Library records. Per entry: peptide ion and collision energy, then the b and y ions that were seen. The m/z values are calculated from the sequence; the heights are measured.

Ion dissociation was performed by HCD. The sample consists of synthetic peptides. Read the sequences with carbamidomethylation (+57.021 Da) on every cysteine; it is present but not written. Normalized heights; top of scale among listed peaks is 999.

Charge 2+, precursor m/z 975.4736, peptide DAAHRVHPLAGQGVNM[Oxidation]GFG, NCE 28
787.396 999 "b7"
917.960 337 "y18²⁺"
1163.551 317 "y12"
762.395 301 "b15²⁺"
1068.570 251 "b10"
937.958 244 "b18²⁺"
835.913 224 "b16²⁺"
864.423 205 "b17²⁺"
997.533 189 "b9"
650.337 149 "b6"
882.377 130 "y9"
541.208 130 "y5"
705.373 120 "b14²⁺"
655.839 110 "b13²⁺"
551.268 101 "b5"
846.923 90 "y16²⁺"
953.415 86 "y10"
1253.650 67 "b12"
1409.740 56 "b14"
1125.591 50 "b11"
884.449 45 "b8"
697.297 45 "y7"
395.167 42 "b4"
427.165 42 "y4"
1300.610 26 "y13"
778.394 26 "y15²⁺"
627.329 24 "b12²⁺"
1310.671 20 "b13"

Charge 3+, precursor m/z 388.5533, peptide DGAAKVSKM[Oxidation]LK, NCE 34
524.813 999 "y10²⁺"
460.784 901 "y8²⁺"
721.428 844 "y6"
622.359 832 "y5"
173.056 744 "b2"
425.265 555 "y7²⁺"
147.113 516 "y1"
496.302 419 "y9²⁺"
407.232 367 "y3"
361.217 274 "y6²⁺"
260.197 233 "y2"
535.327 191 "y4"
244.093 174 "b3"
315.130 102 "b4"
849.523 83 "y7"
311.683 81 "y5²⁺"
542.293 52 "b6"
268.167 25 "y4²⁺"

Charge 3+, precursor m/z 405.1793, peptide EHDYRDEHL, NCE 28
416.701 999 "y6²⁺"
474.215 678 "y7²⁺"
132.102 460 "y1"
267.109 328 "b2"
351.154 321 "b5²⁺"
408.667 269 "b6²⁺"
542.744 224 "y8²⁺"
541.718 211 "b8²⁺"
382.136 201 "b3"
816.327 178 "b6"
701.300 170 "b5"
945.370 119 "b7"
269.161 109 "y2"

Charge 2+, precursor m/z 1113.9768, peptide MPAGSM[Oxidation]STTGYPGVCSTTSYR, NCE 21
1127.515 999 "y10"
1100.439 485 "b11"
1347.600 145 "y12"
1048.457 141 "y20²⁺"
874.372 138 "y7"
999.930 84 "y19²⁺"
1448.647 80 "y13"
1353.581 78 "b14"
880.354 75 "b9"
1636.727 61 "y15"
964.412 53 "y18²⁺"
526.262 52 "y4"
1290.578 52 "y11"
714.342 52 "y6"
937.375 51 "b10"
175.119 48 "y1"
1549.695 47 "y14"
425.214 38 "y3"
591.227 38 "b6"
779.306 35 "b8"
444.191 34 "b5"
627.310 29 "y5"
678.259 27 "b7"
1513.612 25 "b15"
338.182 20 "y2"
1030.462 20 "y9"

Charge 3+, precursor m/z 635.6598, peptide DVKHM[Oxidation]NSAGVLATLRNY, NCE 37
737.394 999 "y6"
850.478 686 "y7"
666.357 598 "y5"
565.309 205 "y4"
1006.568 204 "y9"
478.716 152 "b9²⁺"
956.425 119 "b9"
452.225 95 "y3"
215.103 82 "b2"
528.251 67 "b10²⁺"
1055.494 63 "b10"
949.547 56 "y8"
450.206 48 "b8²⁺"
1077.605 47 "y10"
182.081 36 "y1"
414.687 34 "b7²⁺"
741.335 34 "b6"
371.171 32 "b6²⁺"
296.124 29 "y2"
627.292 27 "b5"
480.257 25 "b4"
899.404 25 "b8"
828.367 24 "b7"
333.682 17 "y5²⁺"
584.793 13 "b11²⁺"
805.428 9 "b15²⁺"
1278.680 8 "y12"
369.201 7 "y6²⁺"

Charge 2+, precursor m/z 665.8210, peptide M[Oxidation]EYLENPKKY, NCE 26
1054.557 999 "y8"
277.085 860 "b2"
891.493 793 "y7"
440.149 792 "b3"
575.284 693 "b9²⁺"
535.324 617 "y4"
310.176 599 "y2"
778.409 493 "y6"
649.367 436 "y5"
796.318 355 "b6"
682.275 310 "b5"
553.233 254 "b4"
527.782 173 "y8²⁺"
1021.466 165 "b8"
1183.599 163 "y9"
182.081 110 "y1"
438.271 91 "y3"

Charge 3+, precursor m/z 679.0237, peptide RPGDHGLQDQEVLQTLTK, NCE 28
617.284 999 "b11²⁺"
488.733 849 "b9²⁺"
431.220 559 "b8²⁺"
703.435 558 "y6"
552.763 554 "b10²⁺"
666.818 508 "b12²⁺"
802.503 493 "y7"
931.546 430 "y8"
733.374 325 "b7"
310.649 300 "b6²⁺"
1174.631 275 "y10"
248.160 256 "y2"
590.351 251 "y5"
367.191 229 "b7²⁺"
563.268 227 "b5"
462.292 191 "y4"
1059.604 186 "y9"
723.360 176 "b13²⁺"
976.460 152 "b9"
620.290 142 "b6"
787.390 135 "b14²⁺"
426.210 133 "b4"
861.433 126 "b8"
147.113 100 "y1"
837.913 100 "b15²⁺"
1302.690 77 "y11"
361.245 73 "y3"
805.431 68 "y14²⁺"
282.138 50 "b5²⁺"
254.161 50 "b2"
651.849 48 "y11²⁺"
894.455 45 "b16²⁺"
939.981 38 "y17²⁺"
944.979 31 "b17²⁺"
1233.561 30 "b11"
736.901 14 "y13²⁺"
530.306 14 "y9²⁺"
352.221 13 "y6²⁺"
891.455 12 "y16²⁺"

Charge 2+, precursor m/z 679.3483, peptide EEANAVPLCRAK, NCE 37
744.419 999 "y6"
843.487 141 "y7"
259.092 97 "b2"
914.524 91 "y8"
515.210 86 "b5"
1028.567 63 "y9"
1099.604 53 "y10"
372.713 48 "y6²⁺"
330.130 41 "b3"
534.282 35 "y4"
444.173 32 "b4"
647.366 31 "y5"
374.251 19 "y3"
614.278 7 "b6"
147.113 6 "y1"
218.150 5 "y2"

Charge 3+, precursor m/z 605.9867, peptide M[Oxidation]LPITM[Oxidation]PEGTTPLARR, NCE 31
778.417 999 "y14²⁺"
673.348 247 "y12²⁺"
549.307 173 "y10²⁺"
261.127 110 "b2"
729.890 77 "y13²⁺"
175.119 72 "y1"
622.824 51 "y11²⁺"
436.259 32 "y8²⁺"
1097.606 25 "y10"
834.959 23 "y15²⁺"
871.511 23 "y8"
358.180 13 "b3"
612.394 10 "y5"
821.421 8 "b15²⁺"
306.701 7 "y5²⁺"
471.264 6 "b4"

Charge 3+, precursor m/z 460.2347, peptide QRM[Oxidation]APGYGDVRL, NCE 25
559.320 999 "y5"
387.271 502 "y3"
503.239 470 "b4"
657.314 406 "b6"
779.405 367 "y7"
438.732 338 "y8²⁺"
722.383 269 "y6"
410.692 199 "b7²⁺"
502.298 169 "y4"
361.695 150 "y6²⁺"
252.123 145 "b4²⁺"
329.160 143 "b6²⁺"
300.650 115 "b5²⁺"
876.457 111 "y8"
432.202 56 "b3"
216.605 55 "b3²⁺"
280.164 36 "y5²⁺"
820.377 32 "b7"
625.819 31 "y11²⁺"
288.203 28 "y2"
496.716 25 "b9²⁺"
285.167 15 "b2"
132.102 13 "y1"
474.251 12 "y9²⁺"
251.653 11 "y4²⁺"
624.301 5 "b11²⁺"

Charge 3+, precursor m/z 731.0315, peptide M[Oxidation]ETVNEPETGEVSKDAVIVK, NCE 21
958.005 999 "y18²⁺"
857.947 919 "y16²⁺"
736.404 859 "y14²⁺"
277.085 552 "b2"
907.481 475 "y17²⁺"
800.925 222 "y15²⁺"
378.133 209 "b3"
720.287 144 "b6"
1022.526 124 "y19²⁺"
477.201 102 "b4"
147.113 88 "y1"
529.371 49 "y5"

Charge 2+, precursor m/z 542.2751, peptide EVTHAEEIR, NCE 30
428.220 999 "y7²⁺"
617.325 884 "y5"
377.696 695 "y6²⁺"
288.203 515 "y2"
855.432 477 "y7"
754.384 391 "y6"
546.288 302 "y4"
796.347 162 "b7"
229.118 160 "b2"
175.119 151 "y1"
477.754 121 "y8²⁺"
417.246 87 "y3"
467.225 86 "b4"
538.262 67 "b5"
667.305 45 "b6"
330.166 26 "b3"
909.431 19 "b8"

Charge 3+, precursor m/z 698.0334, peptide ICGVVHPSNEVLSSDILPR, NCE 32
787.431 999 "y7"
900.515 712 "y8"
498.340 483 "y4"
1426.754 440 "y13"
909.989 419 "y17²⁺"
700.399 363 "y6"
547.258 360 "b10²⁺"
274.122 337 "b2"
1093.510 295 "b10"
990.004 285 "y18²⁺"
272.172 216 "y2"
1192.578 200 "b11"
613.367 198 "y5"
666.339 182 "b6"
385.256 169 "y3"
782.410 155 "y14²⁺"
596.793 101 "b11²⁺"
175.119 92 "y1"
713.880 73 "y13²⁺"
331.143 64 "b3"
394.219 63 "y7²⁺"
1128.626 53 "y10"
1329.701 43 "y12"
430.212 42 "b4"
831.944 39 "y15²⁺"
964.467 38 "b9"
653.335 38 "b12²⁺"

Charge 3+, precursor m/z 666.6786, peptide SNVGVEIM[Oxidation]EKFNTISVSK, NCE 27
849.443 999 "y15²⁺"
202.082 599 "b2"
771.398 346 "y13²⁺"
898.977 320 "y16²⁺"
820.932 188 "y14²⁺"
706.876 114 "y12²⁺"
301.151 95 "b3"
650.334 78 "y11²⁺"
420.245 51 "y4"
234.145 48 "y2"
358.172 45 "b4"
895.488 40 "y8"
147.113 25 "y1"
1152.626 24 "y10"
748.420 23 "y7"
333.213 20 "y3"
634.377 19 "y6"
457.241 10 "b5"
1023.583 9 "y9"
533.329 7 "y5"
512.295 6 "y9²⁺"